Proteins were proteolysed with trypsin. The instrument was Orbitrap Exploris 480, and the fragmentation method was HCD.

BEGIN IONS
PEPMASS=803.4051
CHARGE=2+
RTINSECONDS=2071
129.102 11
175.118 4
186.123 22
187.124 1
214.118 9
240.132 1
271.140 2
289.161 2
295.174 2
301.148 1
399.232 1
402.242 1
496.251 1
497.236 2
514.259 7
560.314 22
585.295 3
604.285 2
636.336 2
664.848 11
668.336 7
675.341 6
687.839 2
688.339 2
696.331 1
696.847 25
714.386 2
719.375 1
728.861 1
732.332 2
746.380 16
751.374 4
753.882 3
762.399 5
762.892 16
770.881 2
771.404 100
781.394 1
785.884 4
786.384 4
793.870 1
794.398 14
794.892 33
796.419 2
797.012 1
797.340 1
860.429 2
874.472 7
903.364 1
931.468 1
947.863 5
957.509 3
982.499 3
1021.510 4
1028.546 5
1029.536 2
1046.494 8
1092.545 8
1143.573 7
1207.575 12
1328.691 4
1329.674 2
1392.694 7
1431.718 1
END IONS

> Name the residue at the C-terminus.
Arginine [R].

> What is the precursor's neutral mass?
1604.796 Da, the result of (m/z minus 1.00728) times 2.

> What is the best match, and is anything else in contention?
NVGKDAM[Oxidation]KADGTINR (near certain, 99%)

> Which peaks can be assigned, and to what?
{"175.118": "y1", "186.123": "a2", "214.118": "b2", "271.140": "b3", "289.161": "y2", "301.148": "int GKD", "399.232": "b4", "402.242": "y3", "496.251": "b5-18", "497.236": "b5-17", "514.259": "b5", "560.314": "y5", "585.295": "b6", "604.285": "y11^2+", "636.336": "y12-64^2+", "664.848": "y13-64^2+", "668.336": "y12^2+", "675.341": "y6", "687.839": "y13-18^2+", "688.339": "y13-17^2+", "696.847": "y13^2+", "732.332": "b7", "746.380": "y7", "771.404": "prec-64^2+", "794.398": "prec-18^2+", "794.892": "prec-17^2+", "860.429": "b8", "874.472": "y8", "931.468": "b9", "957.509": "y9-64", "982.499": "b10-64", "1021.510": "y9", "1028.546": "y10-64", "1046.494": "b10", "1092.545": "y10", "1143.573": "y11-64", "1207.575": "y11", "1328.691": "y13-64", "1392.694": "y13"}

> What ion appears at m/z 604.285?
Peak m/z 604.285 -> y11^2+: the last 11 residues (DAMKADGTINR), charge 2+.

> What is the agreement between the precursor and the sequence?
Using the theoretical m/z of 803.4043, one obtains an error of +1.0 ppm.